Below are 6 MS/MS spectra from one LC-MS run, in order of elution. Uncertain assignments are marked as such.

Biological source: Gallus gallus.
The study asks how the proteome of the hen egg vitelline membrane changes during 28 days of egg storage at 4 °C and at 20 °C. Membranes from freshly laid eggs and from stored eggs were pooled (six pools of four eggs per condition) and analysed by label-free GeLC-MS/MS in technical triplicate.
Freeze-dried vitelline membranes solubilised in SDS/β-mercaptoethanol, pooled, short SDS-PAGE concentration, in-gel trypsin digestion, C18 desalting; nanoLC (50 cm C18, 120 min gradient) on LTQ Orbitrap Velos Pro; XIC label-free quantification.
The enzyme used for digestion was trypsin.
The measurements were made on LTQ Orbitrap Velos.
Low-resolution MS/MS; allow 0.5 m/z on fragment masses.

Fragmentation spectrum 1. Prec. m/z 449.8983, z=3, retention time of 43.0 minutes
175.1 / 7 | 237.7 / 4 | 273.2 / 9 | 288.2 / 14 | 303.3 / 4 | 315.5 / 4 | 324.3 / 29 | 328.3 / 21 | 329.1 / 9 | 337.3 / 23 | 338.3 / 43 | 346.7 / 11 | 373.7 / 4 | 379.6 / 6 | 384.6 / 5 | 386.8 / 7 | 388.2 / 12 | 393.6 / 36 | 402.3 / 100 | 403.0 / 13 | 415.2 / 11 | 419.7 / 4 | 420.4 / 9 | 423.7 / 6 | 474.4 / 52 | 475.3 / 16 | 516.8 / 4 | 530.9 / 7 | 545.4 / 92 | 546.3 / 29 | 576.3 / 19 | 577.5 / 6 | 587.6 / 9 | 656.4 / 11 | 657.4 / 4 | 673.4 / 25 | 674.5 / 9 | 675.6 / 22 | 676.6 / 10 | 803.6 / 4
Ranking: {"C[+71.0371]KGTDVQAWIR": "75%"}
Peak identities:
175.1 / 7 = y1 | 237.7 / 4 = y3++ | 273.2 / 9 = y4++ | 288.2 / 14 = y2 | 303.3 / 4 = b2 | 315.5 / 4 = unknown | 324.3 / 29 = unknown | 328.3 / 21 = unknown | 329.1 / 9 = unknown | 337.3 / 23 = y5++ | 338.3 / 43 = b6++ | 346.7 / 11 = unknown | 373.7 / 4 = unknown | 379.6 / 6 = unknown | 384.6 / 5 = unknown | 386.8 / 7 = y6++ | 388.2 / 12 = unknown | 393.6 / 36 = unknown | 402.3 / 100 = b7++ | 403.0 / 13 = unknown | 415.2 / 11 = unknown | 419.7 / 4 = unknown | 420.4 / 9 = unknown | 423.7 / 6 = unknown | 474.4 / 52 = y3 | 475.3 / 16 = y3 isotope | 516.8 / 4 = unknown | 530.9 / 7 = b9++ | 545.4 / 92 = y4 | 546.3 / 29 = y4 isotope | 576.3 / 19 = b5 | 577.5 / 6 = b5 isotope | 587.6 / 9 = y10++ or b10++ | 656.4 / 11 = y5-NH3 | 657.4 / 4 = unknown | 673.4 / 25 = y5 | 674.5 / 9 = y5 isotope | 675.6 / 22 = unknown | 676.6 / 10 = unknown | 803.6 / 4 = unknown

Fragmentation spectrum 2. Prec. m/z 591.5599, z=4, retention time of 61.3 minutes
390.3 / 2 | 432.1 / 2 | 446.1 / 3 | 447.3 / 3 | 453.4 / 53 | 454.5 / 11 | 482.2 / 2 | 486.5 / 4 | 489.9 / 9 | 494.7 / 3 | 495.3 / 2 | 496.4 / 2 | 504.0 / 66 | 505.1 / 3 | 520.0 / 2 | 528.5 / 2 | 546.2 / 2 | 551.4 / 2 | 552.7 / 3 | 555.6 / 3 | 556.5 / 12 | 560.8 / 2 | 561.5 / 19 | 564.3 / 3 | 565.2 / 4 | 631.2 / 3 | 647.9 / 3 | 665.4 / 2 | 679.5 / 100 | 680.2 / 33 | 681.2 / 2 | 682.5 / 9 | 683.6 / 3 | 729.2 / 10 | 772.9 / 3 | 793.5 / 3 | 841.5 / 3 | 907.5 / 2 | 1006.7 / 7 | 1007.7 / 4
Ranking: {"ERLPWPQVPGVM[+15.9949]HPLNPSHR": "85%"}
Modifications: oxidation on M12
Calculated monoisotopic mass: 2362.2117 Da
Precursor error: -0.5 ppm
Intensity explained: 68%
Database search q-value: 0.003
Peak identities:
390.3 / 2 = unknown | 432.1 / 2 = unknown | 446.1 / 3 = unknown | 447.3 / 3 = unknown | 453.4 / 53 = y12+++ | 454.5 / 11 = unknown | 482.2 / 2 = unknown | 486.5 / 4 = unknown | 489.9 / 9 = unknown | 494.7 / 3 = unknown | 495.3 / 2 = unknown | 496.4 / 2 = unknown | 504.0 / 66 = b8++ | 505.1 / 3 = unknown | 520.0 / 2 = unknown | 528.5 / 2 = unknown | 546.2 / 2 = unknown | 551.4 / 2 = unknown | 552.7 / 3 = unknown | 555.6 / 3 = unknown | 556.5 / 12 = unknown | 560.8 / 2 = unknown | 561.5 / 19 = y15+++ | 564.3 / 3 = unknown | 565.2 / 4 = unknown | 631.2 / 3 = unknown | 647.9 / 3 = unknown | 665.4 / 2 = b5-NH3 | 679.5 / 100 = y12++ | 680.2 / 33 = unknown | 681.2 / 2 = unknown | 682.5 / 9 = b5 | 683.6 / 3 = b5 isotope | 729.2 / 10 = y13++ | 772.9 / 3 = unknown | 793.5 / 3 = unknown | 841.5 / 3 = y15++ | 907.5 / 2 = b7 | 1006.7 / 7 = b8 | 1007.7 / 4 = b8 isotope

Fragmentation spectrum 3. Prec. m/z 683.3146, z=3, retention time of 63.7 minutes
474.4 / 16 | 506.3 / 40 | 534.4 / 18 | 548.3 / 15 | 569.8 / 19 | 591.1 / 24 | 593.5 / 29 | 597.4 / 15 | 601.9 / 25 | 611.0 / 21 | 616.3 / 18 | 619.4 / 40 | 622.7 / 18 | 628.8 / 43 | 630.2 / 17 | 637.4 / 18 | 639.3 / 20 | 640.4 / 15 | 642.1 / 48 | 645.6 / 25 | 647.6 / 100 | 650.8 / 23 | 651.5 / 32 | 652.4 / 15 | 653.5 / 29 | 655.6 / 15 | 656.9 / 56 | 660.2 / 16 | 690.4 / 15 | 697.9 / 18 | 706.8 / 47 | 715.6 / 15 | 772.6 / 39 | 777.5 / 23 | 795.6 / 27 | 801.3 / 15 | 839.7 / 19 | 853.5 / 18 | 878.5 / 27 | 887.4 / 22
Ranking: {"[+57.0215]-VTLYYQQGC[+57.0215]TSALNC[+57.0215]GR": "65%"}
Peak identities:
474.4 / 16 = unknown | 506.3 / 40 = y4 | 534.4 / 18 = b4 | 548.3 / 15 = y10++ | 569.8 / 19 = unknown | 591.1 / 24 = unknown | 593.5 / 29 = unknown | 597.4 / 15 = unknown | 601.9 / 25 = unknown | 611.0 / 21 = unknown | 616.3 / 18 = unknown | 619.4 / 40 = y5 | 622.7 / 18 = unknown | 628.8 / 43 = unknown | 630.2 / 17 = unknown | 637.4 / 18 = unknown | 639.3 / 20 = unknown | 640.4 / 15 = unknown | 642.1 / 48 = unknown | 645.6 / 25 = unknown | 647.6 / 100 = unknown | 650.8 / 23 = unknown | 651.5 / 32 = unknown | 652.4 / 15 = unknown | 653.5 / 29 = unknown | 655.6 / 15 = unknown | 656.9 / 56 = unknown | 660.2 / 16 = unknown | 690.4 / 15 = y6 | 697.9 / 18 = unknown | 706.8 / 47 = unknown | 715.6 / 15 = b12++ | 772.6 / 39 = unknown | 777.5 / 23 = y7 | 795.6 / 27 = unknown | 801.3 / 15 = unknown | 839.7 / 19 = y14++ | 853.5 / 18 = unknown | 878.5 / 27 = y8 | 887.4 / 22 = unknown

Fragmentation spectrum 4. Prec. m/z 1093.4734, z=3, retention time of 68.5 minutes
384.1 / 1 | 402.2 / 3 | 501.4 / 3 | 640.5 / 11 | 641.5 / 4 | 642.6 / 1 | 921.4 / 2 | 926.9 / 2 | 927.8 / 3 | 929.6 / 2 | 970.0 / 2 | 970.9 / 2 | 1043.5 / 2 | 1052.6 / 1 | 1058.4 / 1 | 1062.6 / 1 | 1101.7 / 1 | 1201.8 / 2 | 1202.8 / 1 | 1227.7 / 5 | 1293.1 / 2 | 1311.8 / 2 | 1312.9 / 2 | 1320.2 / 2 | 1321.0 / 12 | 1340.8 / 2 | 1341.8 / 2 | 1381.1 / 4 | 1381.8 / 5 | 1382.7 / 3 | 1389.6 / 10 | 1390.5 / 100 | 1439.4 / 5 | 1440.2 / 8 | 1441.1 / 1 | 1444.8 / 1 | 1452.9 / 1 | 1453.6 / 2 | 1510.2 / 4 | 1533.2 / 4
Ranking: {"NTWVPVEGSRDVC[+57.0215]NC[+71.0371]C[+57.0215]ETGNC[+57.0215]EPPALSR": "35%"}
Peak identities:
384.1 / 1 = unknown | 402.2 / 3 = b3 | 501.4 / 3 = b4 | 640.5 / 11 = y6 | 641.5 / 4 = y6 isotope | 642.6 / 1 = unknown | 921.4 / 2 = unknown | 926.9 / 2 = y24+++ | 927.8 / 3 = unknown | 929.6 / 2 = y8 | 970.0 / 2 = unknown | 970.9 / 2 = unknown | 1043.5 / 2 = y9 | 1052.6 / 1 = unknown | 1058.4 / 1 = unknown | 1062.6 / 1 = unknown | 1101.7 / 1 = unknown | 1201.8 / 2 = unknown | 1202.8 / 1 = unknown | 1227.7 / 5 = unknown | 1293.1 / 2 = unknown | 1311.8 / 2 = unknown | 1312.9 / 2 = unknown | 1320.2 / 2 = b22++ | 1321.0 / 12 = unknown | 1340.8 / 2 = b12 | 1341.8 / 2 = b12 isotope | 1381.1 / 4 = unknown | 1381.8 / 5 = unknown | 1382.7 / 3 = unknown | 1389.6 / 10 = y24++ | 1390.5 / 100 = unknown | 1439.4 / 5 = y25++ | 1440.2 / 8 = unknown | 1441.1 / 1 = unknown | 1444.8 / 1 = unknown | 1452.9 / 1 = unknown | 1453.6 / 2 = unknown | 1510.2 / 4 = unknown | 1533.2 / 4 = unknown

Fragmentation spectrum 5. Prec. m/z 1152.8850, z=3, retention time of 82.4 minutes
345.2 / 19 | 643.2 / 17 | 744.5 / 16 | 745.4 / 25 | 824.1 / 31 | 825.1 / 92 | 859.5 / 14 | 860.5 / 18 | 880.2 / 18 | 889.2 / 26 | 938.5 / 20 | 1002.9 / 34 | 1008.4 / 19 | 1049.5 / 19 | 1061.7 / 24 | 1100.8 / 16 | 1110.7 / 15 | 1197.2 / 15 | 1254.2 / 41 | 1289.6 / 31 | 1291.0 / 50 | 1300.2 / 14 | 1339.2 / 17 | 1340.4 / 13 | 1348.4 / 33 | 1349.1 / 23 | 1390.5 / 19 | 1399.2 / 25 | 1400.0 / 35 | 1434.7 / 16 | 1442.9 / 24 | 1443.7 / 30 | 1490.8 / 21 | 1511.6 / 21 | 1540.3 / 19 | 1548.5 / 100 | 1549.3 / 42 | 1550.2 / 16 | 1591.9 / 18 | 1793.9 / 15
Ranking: {"QFC[+57.0215]HSGYANGFALKVEPSQFGRDDTALN[+0.9840]GIR": "75%"}
Peak identities:
345.2 / 19 = y3 | 643.2 / 17 = b5-NH3 | 744.5 / 16 = unknown | 745.4 / 25 = y7 | 824.1 / 31 = y15++ | 825.1 / 92 = unknown | 859.5 / 14 = unknown | 860.5 / 18 = y8 | 880.2 / 18 = b7 or y16-H2O++ | 889.2 / 26 = y16++ | 938.5 / 20 = y17++ | 1002.9 / 34 = y18++ | 1008.4 / 19 = unknown | 1049.5 / 19 = unknown | 1061.7 / 24 = b19++ | 1100.8 / 16 = unknown | 1110.7 / 15 = unknown | 1197.2 / 15 = unknown | 1254.2 / 41 = unknown | 1289.6 / 31 = y24++ | 1291.0 / 50 = unknown | 1300.2 / 14 = unknown | 1339.2 / 17 = unknown | 1340.4 / 13 = unknown | 1348.4 / 33 = unknown | 1349.1 / 23 = unknown | 1390.5 / 19 = y26-H2O++ or y26-NH3++ | 1399.2 / 25 = y26++ | 1400.0 / 35 = unknown | 1434.7 / 16 = unknown | 1442.9 / 24 = b26++ or y27++ | 1443.7 / 30 = unknown | 1490.8 / 21 = unknown | 1511.6 / 21 = y28++ | 1540.3 / 19 = unknown | 1548.5 / 100 = unknown | 1549.3 / 42 = unknown | 1550.2 / 16 = unknown | 1591.9 / 18 = unknown | 1793.9 / 15 = unknown

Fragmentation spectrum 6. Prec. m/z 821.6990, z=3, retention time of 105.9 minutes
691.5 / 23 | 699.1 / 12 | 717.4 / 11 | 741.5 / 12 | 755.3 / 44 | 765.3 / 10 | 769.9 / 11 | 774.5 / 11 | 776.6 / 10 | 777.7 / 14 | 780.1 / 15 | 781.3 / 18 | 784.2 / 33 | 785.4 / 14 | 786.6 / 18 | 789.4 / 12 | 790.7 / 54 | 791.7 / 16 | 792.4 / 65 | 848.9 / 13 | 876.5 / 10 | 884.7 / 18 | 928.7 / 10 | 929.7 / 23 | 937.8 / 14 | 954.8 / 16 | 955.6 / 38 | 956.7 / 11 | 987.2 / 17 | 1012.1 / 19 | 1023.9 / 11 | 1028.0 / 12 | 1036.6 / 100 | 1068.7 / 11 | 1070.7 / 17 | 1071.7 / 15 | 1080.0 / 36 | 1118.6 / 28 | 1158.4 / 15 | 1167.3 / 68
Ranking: no reliable match